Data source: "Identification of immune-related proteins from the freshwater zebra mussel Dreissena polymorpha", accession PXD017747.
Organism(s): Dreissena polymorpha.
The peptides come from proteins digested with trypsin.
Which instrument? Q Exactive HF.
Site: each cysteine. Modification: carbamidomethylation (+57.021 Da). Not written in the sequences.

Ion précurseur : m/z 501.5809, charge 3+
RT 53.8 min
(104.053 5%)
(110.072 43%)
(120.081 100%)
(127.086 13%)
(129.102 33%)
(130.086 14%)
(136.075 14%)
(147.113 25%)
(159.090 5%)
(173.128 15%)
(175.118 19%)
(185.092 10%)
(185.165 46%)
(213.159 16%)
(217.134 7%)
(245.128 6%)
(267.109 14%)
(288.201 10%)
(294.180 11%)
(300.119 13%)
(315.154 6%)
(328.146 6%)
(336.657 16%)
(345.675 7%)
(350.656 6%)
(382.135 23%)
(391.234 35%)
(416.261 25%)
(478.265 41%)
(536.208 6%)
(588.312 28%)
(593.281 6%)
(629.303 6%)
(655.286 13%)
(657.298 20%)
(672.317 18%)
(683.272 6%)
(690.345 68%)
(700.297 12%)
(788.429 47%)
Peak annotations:
  147.11 y1
  294.18 y2
  391.23 y3
  478.27 y4
  690.35 y6
  345.68 y6++
  700.30 b5
  350.66 b5++
  129.10 y1-H2O
  130.09 y1-NH3
  683.27 b5-NH3
  185.09 int. SP
  217.13 int. PF-CO
  245.13 int. PF
  267.11 int. EH
  300.12 int. PDS
  382.14 int. DEH
  110.07 imm H
  120.08 imm F
Call: FK(carb)DEHIPDSPFK
Conf.: more likely than not, 75%
Competing matches: (carb)-FKDEHIPDSPFK [less likely, 10%]
Same sequence; the site is what is uncertain.
Protein: Filamin-A (DPMN_032751, A0A9D4RKE0) | Taxon: Dreissena polymorpha | Measured neutral mass: 1501.721 Da